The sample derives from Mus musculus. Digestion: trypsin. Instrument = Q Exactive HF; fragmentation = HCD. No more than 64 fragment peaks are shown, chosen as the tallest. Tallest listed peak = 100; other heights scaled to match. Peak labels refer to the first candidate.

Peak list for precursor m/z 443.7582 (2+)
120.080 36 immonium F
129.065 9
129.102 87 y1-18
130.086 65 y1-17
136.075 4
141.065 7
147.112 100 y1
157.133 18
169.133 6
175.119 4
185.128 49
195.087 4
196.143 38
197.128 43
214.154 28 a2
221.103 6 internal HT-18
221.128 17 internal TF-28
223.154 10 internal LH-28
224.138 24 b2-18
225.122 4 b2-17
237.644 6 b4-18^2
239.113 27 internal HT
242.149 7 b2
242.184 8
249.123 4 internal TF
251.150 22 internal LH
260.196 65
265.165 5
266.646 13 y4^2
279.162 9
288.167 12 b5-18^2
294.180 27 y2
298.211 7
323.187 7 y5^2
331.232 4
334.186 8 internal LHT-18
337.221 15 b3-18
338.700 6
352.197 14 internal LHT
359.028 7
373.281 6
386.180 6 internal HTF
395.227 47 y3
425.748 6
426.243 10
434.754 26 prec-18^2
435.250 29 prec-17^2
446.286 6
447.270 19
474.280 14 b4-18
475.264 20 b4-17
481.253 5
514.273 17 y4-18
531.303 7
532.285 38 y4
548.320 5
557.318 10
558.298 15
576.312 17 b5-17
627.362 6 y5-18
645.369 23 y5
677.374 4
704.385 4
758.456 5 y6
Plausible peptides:
1) QLLHTFK, high
PTMs: none | Formula: C42H67N11O10 | Calculated monoisotopic mass: 885.5072 Da | Matched intensity: 67% | Taxon: Mus musculus | Observed mass: 885.502 Da | Order taken from the database: none